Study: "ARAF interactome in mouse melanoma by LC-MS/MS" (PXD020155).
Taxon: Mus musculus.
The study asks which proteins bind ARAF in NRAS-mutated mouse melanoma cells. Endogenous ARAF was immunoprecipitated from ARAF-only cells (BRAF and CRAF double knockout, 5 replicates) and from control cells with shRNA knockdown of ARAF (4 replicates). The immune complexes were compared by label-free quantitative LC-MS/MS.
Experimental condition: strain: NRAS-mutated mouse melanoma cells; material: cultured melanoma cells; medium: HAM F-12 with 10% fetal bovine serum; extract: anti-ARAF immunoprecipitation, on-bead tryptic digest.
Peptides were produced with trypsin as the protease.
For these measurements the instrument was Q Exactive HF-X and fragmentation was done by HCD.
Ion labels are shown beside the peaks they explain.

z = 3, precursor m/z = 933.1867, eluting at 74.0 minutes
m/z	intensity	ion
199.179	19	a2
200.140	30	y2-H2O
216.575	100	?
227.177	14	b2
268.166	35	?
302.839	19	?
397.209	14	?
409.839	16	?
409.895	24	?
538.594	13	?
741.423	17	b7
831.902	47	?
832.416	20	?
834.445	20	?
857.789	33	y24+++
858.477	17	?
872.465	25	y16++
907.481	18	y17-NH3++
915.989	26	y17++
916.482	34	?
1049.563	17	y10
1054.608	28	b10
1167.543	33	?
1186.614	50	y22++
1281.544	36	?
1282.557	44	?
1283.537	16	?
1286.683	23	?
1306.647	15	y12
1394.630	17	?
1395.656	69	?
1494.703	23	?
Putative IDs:
* IIAKGEELLSPLNLEQAAYARDALAK 60%
* other 40%